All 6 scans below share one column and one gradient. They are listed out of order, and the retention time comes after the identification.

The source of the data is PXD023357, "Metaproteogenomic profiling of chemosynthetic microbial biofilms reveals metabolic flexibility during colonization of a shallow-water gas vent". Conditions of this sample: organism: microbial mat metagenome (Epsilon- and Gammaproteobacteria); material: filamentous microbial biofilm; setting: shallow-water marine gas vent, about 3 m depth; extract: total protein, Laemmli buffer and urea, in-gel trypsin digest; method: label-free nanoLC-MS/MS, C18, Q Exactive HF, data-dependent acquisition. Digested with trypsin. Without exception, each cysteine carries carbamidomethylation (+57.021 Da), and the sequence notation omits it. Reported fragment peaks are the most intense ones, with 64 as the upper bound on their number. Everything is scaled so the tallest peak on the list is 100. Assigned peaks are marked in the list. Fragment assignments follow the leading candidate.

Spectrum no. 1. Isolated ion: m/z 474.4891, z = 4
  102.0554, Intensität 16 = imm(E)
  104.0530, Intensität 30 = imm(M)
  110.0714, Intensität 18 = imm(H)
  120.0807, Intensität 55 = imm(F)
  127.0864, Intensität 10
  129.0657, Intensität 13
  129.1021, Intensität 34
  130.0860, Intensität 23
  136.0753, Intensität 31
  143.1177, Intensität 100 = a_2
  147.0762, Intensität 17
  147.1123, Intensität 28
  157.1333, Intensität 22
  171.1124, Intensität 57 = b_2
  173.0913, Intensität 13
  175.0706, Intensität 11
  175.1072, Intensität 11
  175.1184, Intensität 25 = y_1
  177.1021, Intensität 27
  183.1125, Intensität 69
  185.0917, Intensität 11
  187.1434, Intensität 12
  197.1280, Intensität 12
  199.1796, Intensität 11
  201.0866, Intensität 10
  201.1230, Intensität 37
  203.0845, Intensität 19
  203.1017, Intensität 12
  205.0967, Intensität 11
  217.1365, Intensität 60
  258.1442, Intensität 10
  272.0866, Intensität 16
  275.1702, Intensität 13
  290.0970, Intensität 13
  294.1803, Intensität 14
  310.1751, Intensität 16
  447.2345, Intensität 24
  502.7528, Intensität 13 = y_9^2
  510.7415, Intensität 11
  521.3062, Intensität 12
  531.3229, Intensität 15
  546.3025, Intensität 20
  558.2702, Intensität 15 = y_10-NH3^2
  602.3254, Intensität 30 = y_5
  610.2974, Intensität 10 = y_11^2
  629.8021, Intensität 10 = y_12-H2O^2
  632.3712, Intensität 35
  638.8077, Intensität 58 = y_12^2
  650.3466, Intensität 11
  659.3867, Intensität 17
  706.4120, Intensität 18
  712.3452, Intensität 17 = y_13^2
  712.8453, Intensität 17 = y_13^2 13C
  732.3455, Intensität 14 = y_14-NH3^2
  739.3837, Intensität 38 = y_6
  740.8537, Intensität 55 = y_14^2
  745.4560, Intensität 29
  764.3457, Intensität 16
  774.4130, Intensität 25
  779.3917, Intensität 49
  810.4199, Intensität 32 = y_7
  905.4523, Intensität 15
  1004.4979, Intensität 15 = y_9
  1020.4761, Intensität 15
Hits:
* VAMIGFGSQGHAHAENLR	0.99
Elution time: 70.8 minutes

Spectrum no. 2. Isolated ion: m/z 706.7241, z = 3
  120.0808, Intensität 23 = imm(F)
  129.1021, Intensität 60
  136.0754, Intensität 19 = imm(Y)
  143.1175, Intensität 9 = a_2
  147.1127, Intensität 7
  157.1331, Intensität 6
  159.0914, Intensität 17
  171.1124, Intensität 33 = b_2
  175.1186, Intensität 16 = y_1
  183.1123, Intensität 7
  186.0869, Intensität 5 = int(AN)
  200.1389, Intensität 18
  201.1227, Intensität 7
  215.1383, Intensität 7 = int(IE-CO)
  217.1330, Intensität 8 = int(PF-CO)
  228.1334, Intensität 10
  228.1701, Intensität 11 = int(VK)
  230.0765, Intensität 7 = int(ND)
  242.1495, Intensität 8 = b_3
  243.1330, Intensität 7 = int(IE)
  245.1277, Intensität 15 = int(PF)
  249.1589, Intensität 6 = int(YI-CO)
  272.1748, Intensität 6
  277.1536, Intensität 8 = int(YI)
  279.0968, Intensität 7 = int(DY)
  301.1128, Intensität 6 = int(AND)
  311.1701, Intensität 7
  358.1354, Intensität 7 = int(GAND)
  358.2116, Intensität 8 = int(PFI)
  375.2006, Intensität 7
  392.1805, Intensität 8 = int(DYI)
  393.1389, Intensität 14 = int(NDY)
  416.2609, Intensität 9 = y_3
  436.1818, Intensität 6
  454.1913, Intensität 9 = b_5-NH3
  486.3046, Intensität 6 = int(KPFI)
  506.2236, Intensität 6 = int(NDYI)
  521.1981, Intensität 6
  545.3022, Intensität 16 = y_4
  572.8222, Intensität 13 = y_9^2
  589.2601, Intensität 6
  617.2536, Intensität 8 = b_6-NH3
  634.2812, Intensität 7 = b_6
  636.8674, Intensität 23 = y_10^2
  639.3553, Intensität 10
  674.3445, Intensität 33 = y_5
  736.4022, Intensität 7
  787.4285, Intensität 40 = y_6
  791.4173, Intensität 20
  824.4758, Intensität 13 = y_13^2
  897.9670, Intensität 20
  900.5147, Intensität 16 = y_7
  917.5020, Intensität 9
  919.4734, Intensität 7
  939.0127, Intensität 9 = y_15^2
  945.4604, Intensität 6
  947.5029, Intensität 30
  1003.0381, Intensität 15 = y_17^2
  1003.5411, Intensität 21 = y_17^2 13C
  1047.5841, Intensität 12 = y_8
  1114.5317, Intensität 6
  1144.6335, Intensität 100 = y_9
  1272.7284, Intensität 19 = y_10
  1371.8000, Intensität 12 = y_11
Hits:
* LGANDYIVKPFIIEELQR	0.99
Elution time: 138.9 minutes

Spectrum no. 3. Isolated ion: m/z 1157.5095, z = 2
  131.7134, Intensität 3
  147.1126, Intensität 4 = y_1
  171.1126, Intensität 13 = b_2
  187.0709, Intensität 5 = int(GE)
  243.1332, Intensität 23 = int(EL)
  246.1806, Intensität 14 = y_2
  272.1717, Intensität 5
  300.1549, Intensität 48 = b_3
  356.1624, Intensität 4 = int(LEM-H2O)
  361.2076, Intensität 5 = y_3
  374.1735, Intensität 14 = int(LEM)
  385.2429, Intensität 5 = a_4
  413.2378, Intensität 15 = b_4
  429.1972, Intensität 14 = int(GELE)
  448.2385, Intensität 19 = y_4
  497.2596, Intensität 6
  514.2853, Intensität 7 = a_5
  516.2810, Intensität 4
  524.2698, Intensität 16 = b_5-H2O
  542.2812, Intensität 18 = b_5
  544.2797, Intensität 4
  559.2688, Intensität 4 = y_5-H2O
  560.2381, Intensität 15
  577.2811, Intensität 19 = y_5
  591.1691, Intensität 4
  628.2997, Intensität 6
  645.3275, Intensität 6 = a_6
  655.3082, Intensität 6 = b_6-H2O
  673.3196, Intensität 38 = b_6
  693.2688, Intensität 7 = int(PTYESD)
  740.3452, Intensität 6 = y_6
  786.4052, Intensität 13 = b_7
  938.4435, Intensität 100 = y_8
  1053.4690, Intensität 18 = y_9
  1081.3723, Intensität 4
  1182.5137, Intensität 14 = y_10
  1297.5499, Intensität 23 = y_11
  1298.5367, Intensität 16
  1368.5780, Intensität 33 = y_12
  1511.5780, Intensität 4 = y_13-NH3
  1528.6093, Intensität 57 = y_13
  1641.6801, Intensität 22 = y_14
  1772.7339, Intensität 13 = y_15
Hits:
* LGELEMICADEDPTYESDVK	0.99
Elution time: 122.3 minutes

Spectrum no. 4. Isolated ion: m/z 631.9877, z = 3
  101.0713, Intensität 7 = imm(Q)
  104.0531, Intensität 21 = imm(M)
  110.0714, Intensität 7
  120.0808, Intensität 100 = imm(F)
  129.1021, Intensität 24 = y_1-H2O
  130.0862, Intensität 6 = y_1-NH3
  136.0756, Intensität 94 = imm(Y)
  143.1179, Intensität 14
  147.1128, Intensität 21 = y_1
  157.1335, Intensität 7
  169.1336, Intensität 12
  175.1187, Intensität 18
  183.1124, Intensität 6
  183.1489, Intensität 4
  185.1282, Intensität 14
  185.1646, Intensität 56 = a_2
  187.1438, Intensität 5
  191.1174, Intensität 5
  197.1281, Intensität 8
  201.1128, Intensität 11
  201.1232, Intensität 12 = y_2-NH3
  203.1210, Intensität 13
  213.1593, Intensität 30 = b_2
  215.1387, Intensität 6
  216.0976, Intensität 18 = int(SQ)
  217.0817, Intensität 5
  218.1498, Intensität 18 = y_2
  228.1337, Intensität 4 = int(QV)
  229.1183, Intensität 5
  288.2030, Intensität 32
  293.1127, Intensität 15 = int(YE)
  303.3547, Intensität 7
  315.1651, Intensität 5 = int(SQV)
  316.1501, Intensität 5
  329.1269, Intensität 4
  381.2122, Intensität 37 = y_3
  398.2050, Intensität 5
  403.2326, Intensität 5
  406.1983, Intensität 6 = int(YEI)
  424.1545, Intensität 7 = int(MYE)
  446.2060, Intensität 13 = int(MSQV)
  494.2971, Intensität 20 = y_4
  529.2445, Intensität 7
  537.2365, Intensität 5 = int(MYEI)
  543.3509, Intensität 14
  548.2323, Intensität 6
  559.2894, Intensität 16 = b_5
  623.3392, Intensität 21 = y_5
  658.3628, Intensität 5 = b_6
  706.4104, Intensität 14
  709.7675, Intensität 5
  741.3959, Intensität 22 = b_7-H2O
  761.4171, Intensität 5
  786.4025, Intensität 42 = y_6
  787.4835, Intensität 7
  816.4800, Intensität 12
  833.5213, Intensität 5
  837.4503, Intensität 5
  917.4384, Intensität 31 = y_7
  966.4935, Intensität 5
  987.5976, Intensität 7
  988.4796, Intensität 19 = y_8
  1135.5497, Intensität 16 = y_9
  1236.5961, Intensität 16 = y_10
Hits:
* VLMSQVTFAMYEIYAK	0.99
Elution time: 147.8 minutes

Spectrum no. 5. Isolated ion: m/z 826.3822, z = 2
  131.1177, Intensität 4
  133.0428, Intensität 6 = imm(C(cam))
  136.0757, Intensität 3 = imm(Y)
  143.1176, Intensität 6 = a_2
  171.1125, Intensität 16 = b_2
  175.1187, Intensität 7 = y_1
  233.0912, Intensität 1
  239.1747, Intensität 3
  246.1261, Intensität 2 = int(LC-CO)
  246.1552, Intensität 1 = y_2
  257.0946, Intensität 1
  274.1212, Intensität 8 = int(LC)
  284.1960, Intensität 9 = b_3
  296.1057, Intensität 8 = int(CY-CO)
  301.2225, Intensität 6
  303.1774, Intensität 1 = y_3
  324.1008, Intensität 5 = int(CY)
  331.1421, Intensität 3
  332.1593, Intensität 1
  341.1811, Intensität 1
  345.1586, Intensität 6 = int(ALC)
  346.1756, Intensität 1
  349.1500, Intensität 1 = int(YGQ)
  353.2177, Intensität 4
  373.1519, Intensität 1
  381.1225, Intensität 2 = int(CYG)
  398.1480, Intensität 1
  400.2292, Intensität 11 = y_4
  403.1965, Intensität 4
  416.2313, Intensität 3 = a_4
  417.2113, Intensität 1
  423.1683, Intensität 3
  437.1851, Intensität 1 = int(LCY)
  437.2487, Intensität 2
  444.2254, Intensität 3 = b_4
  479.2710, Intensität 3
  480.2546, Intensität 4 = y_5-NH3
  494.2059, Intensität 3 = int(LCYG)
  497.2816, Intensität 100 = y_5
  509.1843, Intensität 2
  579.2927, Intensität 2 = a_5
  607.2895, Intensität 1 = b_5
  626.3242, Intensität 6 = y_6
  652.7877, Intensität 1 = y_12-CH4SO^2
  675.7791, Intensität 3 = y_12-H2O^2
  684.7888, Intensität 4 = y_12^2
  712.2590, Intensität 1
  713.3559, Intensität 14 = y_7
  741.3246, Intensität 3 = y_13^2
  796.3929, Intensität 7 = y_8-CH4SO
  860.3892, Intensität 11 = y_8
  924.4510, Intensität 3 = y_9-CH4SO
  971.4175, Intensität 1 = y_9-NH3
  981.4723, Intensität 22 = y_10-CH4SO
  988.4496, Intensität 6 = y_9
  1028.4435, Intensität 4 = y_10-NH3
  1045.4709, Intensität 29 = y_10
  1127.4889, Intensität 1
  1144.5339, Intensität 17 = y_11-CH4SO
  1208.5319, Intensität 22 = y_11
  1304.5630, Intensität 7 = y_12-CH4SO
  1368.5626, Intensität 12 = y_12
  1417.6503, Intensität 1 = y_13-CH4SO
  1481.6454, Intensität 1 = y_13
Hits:
* VALCYGQM[+15.9949]SEPPGAR	0.99
Elution time: 64.2 minutes

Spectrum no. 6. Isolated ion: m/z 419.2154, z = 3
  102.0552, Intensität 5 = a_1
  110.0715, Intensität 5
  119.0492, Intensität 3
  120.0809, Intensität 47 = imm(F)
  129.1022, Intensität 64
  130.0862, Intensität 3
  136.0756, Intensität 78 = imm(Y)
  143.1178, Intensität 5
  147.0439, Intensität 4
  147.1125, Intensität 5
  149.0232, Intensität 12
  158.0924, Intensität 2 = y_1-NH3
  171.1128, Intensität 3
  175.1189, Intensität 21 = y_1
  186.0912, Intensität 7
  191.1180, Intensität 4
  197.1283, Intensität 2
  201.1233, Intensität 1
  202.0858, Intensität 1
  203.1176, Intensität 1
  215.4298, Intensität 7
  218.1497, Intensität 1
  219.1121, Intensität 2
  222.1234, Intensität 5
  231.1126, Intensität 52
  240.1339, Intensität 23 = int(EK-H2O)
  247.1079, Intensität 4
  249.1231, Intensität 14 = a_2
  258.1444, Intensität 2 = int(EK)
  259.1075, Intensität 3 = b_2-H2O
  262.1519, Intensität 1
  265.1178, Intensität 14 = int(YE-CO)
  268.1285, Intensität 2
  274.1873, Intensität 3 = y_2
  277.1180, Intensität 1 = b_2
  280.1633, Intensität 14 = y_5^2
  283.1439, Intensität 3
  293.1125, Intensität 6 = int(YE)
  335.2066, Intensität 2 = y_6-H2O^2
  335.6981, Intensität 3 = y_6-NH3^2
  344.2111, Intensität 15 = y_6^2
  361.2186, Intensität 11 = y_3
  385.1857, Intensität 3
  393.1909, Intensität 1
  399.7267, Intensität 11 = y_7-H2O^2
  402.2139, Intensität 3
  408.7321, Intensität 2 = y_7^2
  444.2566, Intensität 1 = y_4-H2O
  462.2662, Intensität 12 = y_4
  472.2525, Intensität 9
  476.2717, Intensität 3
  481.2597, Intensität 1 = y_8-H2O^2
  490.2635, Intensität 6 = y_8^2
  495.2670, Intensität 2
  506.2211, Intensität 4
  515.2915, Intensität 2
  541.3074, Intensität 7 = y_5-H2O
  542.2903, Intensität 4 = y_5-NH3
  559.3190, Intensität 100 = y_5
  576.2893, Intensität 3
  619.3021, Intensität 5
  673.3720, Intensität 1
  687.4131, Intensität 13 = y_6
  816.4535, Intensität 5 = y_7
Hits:
* EFYEKPTSVR	0.99
Elution time: 47.5 minutes